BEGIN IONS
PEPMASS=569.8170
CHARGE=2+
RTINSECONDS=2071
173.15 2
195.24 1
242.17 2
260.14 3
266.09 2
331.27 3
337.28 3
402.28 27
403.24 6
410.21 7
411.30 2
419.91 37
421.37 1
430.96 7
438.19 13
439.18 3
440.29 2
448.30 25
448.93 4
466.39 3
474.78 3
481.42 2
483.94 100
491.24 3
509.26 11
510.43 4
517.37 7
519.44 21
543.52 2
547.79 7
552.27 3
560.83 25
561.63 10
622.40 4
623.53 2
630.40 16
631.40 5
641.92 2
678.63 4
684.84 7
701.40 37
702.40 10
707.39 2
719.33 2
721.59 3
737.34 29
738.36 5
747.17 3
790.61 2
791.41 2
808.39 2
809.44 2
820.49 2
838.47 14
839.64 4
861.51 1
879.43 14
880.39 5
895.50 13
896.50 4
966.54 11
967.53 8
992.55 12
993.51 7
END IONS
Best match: TAAGHALDAALK
Assignment confidence: 99%
Modifications: none
Elemental formula: C49H83N15O16
Calculated monoisotopic mass: 1137.6142 Da
Error: +4.6 ppm
Matched intensity: 87%
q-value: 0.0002
Source protein: DNA-binding protein HU (BAE27_06535, A0A1E7YVE8)
Measured neutral mass: 1137.619 Da
Order not shown by the fragments: none
Annotation: 260.14: y2 | 331.27: y3 | 402.28: y4 | 517.37: y5 | 630.40: y6 | 701.40: y7 | 838.47: y8 | 419.91: y8^2 | 895.50: y9 | 448.30: y9^2 | 966.54: y10 | 483.94: y10^2 | 519.44: y11^2 | 173.15: b2 | 438.19: b5 | 509.26: b6 | 622.40: b7 | 737.34: b8 | 808.39: b9 | 879.43: b10 | 992.55: b11 | 242.17: y2-H2O | 820.49: y8-H2O | 491.24: b6-H2O | 719.33: b8-H2O | 410.21: a5 | 560.83: precursor-H2O^2 | 403.24: y4 isotope | 439.18: b5 isotope | 510.43: b6 isotope | 631.40: y6 isotope | 702.40: y7 isotope | 738.36: b8 isotope | 809.44: b9 isotope | 839.64: y8 isotope | 880.39: b10 isotope | 896.50: y9 isotope | 967.53: y10 isotope | 993.51: b11 isotope

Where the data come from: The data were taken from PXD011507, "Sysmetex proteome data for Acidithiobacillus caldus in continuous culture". Sample origin: Acidithiobacillus caldus. Sample conditions: strain: DSM 8584; genome: GCF_000175575.2; setting: axenic continuous culture, 38 °C; medium: Mackintosh basal salt medium with 5 mM potassium tetrathionate, pH 2.0. Proteins were subjected to digestion with trypsin. Fragment spectra were generated by CID and measured on LTQ Orbitrap Elite. Fragment tolerance: 0.5 m/z.